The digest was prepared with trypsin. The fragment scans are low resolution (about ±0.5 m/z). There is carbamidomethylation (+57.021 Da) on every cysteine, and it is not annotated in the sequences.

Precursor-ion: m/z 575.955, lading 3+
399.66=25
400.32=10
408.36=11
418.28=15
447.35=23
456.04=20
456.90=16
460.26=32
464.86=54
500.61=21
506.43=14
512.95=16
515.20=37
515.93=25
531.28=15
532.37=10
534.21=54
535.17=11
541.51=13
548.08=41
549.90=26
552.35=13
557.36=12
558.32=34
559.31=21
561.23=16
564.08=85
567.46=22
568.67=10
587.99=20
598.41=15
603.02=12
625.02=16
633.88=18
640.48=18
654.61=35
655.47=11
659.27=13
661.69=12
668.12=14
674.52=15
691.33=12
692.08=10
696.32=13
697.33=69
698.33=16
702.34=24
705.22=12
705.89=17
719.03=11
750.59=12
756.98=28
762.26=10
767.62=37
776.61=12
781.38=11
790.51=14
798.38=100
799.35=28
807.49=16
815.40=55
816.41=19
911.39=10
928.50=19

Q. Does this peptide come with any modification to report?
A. No, nothing to report.

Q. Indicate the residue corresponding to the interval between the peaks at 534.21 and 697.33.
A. That is a gap of 163.12, so it matches tyrosine (Y) (residue mass 163.06).

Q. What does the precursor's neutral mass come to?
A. By the relation M = (m/z − 1.00728) × 3, M is 1724.843 Da.

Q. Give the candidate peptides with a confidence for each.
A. SSDAVLELITYSNDAK (99%)

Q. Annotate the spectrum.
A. b8^2+ (408.36) | y4 or y8-H2O^2+ (447.35) | b5 (460.26) | b9^2+ (464.86) | y9^2+ (512.95) | b10^2+ (515.20) | y5 (534.21) | y5 13C (535.17) | y11^2+ (633.88) | b12^2+ (640.48) | y6 (697.33) | y6 13C (698.33) | b7 (702.34) | y13^2+ (719.03) | y14^2+ (776.61) | y7-NH3 or b15-H2O^2+ (781.38) | b15^2+ (790.51) | y7 (798.38) | y7 13C (799.35) | b8 (815.40) | b8 13C (816.41) | y8 (911.39) | b9 (928.50)